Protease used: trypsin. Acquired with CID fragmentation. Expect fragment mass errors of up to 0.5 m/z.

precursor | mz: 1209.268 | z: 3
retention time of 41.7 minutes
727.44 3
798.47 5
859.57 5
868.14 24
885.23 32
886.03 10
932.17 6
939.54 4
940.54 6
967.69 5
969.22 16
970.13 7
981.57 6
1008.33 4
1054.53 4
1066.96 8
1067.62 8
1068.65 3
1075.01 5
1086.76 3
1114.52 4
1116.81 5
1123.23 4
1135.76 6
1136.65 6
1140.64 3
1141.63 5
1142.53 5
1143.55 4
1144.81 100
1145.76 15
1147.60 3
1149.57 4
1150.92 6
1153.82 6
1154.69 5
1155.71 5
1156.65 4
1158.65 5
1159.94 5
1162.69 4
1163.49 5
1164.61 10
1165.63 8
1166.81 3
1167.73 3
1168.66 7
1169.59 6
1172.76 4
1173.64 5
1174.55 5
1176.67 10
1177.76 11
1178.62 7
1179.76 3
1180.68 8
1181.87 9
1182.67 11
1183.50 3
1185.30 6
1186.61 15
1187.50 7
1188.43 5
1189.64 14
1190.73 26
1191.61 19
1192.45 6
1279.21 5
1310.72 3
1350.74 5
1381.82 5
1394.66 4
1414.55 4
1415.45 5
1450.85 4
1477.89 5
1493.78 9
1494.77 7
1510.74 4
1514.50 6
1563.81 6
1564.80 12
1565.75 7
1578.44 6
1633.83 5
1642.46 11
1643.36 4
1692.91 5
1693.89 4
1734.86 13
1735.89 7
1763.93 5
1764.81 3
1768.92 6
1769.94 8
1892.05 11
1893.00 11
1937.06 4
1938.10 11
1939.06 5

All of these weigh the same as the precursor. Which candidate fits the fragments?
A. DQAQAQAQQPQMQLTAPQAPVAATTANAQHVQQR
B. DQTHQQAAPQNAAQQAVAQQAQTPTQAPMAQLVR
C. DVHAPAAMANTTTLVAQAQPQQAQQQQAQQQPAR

Answer C: DVHAPAAMANTTTLVAQAQPQQAQQQQAQQQPAR. Matched fragment ions of the b and y series: 5 for A, 6 for B and 27 for C.

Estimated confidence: 99%
Fragment annotation:
ion	m/z
y6	727.44
y7	798.47
y15++	868.14
y17++	967.69
y9	1054.53
y19++	1066.96
y20++	1116.81
b22++	1123.23
b23++	1158.65
b12	1180.68
y10	1182.67
y10 M+1	1183.50
y11	1310.72
b26++	1350.74
b14	1394.66
b15	1493.78
b15 M+1	1494.77
b16	1564.80
b16 M+1	1565.75
b30++	1578.44
b31++	1642.46
b17	1692.91
b17 M+1	1693.89
y15	1734.86
y15 M+1	1735.89
b18	1763.93
b18 M+1	1764.81
b19	1892.05
b19 M+1	1893.00